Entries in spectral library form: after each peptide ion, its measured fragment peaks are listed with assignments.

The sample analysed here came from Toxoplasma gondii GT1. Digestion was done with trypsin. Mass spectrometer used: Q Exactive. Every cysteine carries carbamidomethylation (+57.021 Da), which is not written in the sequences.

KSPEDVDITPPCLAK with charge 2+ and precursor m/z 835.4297
120.08 6
129.10 33 y1-H2O
136.08 7
147.11 11 y1
187.07 6
187.14 8
198.12 6 b2-H2O
199.11 7 b2-NH3
200.10 7
216.13 7 b2
218.15 10 y2
227.10 12 int(PE)
342.13 21 int(PED)
413.20 7
429.16 7 int(SPED)
441.20 13 int(PEDV)
539.26 9
556.22 18 int(PEDVD)
557.27 16
588.31 10 y5
658.34 32
667.36 6
669.31 6 int(PEDVDI)
685.37 100 y6
727.86 28 y13++
741.35 15
770.36 7
771.36 15 b7
786.42 45 y7
826.42 11 prec-H2O++
884.45 9 b8
899.50 20 y8
967.48 9 b9-H2O
985.48 23 b9
1014.53 38 y9
1113.60 14 y10
1228.63 19 y11
1357.69 8
1454.73 17 y13
1541.76 7 y14
Est. probability: 99%

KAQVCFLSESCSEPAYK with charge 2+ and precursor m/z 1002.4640
147.11 9 y1
169.10 9 int(PA)
195.11 6
200.10 12 int(AQ)
200.14 8 b2
228.13 6 int(QV)
262.14 6
292.16 6 y2-H2O
299.17 8 int(AQV)
310.18 31 y2
311.17 8 b3-NH3
328.20 10 b3
332.16 12 int(PAY)
335.19 6
358.16 8
399.27 10 a4
427.27 20 b4
478.27 100 y4
488.23 40
498.25 7
587.30 9 b5
601.31 6
694.34 8 y6
719.35 6
734.36 8 b6
847.45 19 b7
854.37 7 y7
941.41 17 y8
984.46 9
993.45 7
1063.52 8 b9
1070.45 11 y9
1157.48 38 y10
1270.56 20 y11
1398.62 6
1417.63 19 y12
1526.66 24 b13
1577.66 28 y13
1676.73 16 y14
1694.73 6
Est. probability: 99%

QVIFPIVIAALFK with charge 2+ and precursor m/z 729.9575
120.08 31 imm F
129.10 6 y1-H2O
147.11 6 y1
155.02 5
160.08 6
175.12 9
182.13 11
183.11 14
183.15 13
185.03 8
199.18 5
200.14 31 a2
210.03 34
210.12 14 b2-H2O
211.11 5 b2-NH3
211.14 8
228.13 25 b2
244.16 6
304.27 12
310.21 9 int(PIV)
323.21 13 b3-H2O
324.19 10 b3-NH3
341.22 13 b3
393.05 12
411.07 100
413.07 45
428.09 30
430.09 9
450.08 8
478.30 5 y4
486.32 6 y9++
565.37 14 int(PIVIAA)
662.42 7 y6
678.45 7
761.48 12 y7
825.52 8
971.62 37 y9
1118.70 15 y10
1231.77 12 y11
1289.52 5
Est. probability: 99%

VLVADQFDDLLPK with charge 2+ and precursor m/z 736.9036
120.08 14 imm F
129.10 8 y1-H2O
143.12 8 int(VA-CO)
147.11 8 y1
171.11 8 int(VA)
173.13 6
185.16 74 a2
209.19 7
209.22 14
213.16 100 b2
221.13 6
226.15 7 y2-H2O
231.11 10
244.09 7 int(DQ)
244.17 51 y2
286.14 5 int(VAD)
304.27 5
312.23 21 b3
314.15 10
332.16 17
340.19 7
357.25 12 y3
470.33 7 y4
585.36 28 y5
649.39 6
700.39 9 y6
795.50 28
796.50 33
805.33 7
847.46 16 y7
918.41 10
958.49 8 y8-NH3
966.60 6
975.51 11 y8
1022.63 8
1023.63 20
1024.62 5
1090.54 24 y9
1161.58 39 y10
1260.64 19 y11
Est. probability: 99%